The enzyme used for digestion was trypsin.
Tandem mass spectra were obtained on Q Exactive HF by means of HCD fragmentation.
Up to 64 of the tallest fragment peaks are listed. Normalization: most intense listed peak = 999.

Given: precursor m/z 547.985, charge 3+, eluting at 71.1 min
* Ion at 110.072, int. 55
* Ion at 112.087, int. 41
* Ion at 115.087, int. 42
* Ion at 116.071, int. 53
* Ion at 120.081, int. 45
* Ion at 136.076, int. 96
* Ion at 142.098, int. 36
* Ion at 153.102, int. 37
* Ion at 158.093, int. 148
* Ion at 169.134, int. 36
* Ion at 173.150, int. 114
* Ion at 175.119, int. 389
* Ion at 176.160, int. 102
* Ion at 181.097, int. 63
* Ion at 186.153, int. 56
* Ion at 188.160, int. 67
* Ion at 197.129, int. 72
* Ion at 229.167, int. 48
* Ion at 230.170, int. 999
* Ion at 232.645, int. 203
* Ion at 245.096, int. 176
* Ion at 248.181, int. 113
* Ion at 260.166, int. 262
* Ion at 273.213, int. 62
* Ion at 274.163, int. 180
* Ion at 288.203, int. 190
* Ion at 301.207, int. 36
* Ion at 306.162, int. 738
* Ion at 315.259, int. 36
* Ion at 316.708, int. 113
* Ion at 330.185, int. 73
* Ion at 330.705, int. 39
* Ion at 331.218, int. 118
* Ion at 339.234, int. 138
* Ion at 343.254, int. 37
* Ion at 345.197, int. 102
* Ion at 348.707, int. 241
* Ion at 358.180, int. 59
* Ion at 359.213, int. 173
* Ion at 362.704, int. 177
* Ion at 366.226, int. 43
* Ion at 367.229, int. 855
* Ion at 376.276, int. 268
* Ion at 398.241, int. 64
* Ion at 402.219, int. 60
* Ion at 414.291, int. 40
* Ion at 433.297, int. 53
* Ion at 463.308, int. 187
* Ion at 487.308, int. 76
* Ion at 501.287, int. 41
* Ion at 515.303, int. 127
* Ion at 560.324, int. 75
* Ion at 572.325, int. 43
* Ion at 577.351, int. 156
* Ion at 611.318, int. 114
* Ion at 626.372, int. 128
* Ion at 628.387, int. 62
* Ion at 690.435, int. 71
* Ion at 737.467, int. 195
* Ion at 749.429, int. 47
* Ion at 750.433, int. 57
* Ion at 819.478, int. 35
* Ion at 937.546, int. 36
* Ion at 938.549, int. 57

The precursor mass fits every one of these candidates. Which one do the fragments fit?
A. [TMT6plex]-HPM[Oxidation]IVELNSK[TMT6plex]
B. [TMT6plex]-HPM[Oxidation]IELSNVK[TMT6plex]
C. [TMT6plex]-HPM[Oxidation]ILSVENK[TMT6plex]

Which one? A, [TMT6plex]-HPM[Oxidation]IVELNSK[TMT6plex]. b and y ions matched to peaks: 10 for A, 6 for B and 6 for C.

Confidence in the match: 0.99
Interpreted peaks:
376.276 y1
463.308 y2
577.351 y3
690.435 y4
819.478 y5
367.229 b1
232.645 b2²⁺
611.318 b3
306.162 b3²⁺
362.704 b4²⁺
560.324 y3-NH3
339.234 a1
358.180 internal-PM[Oxidation]I
110.072 H immonium
230.170 cleaved tag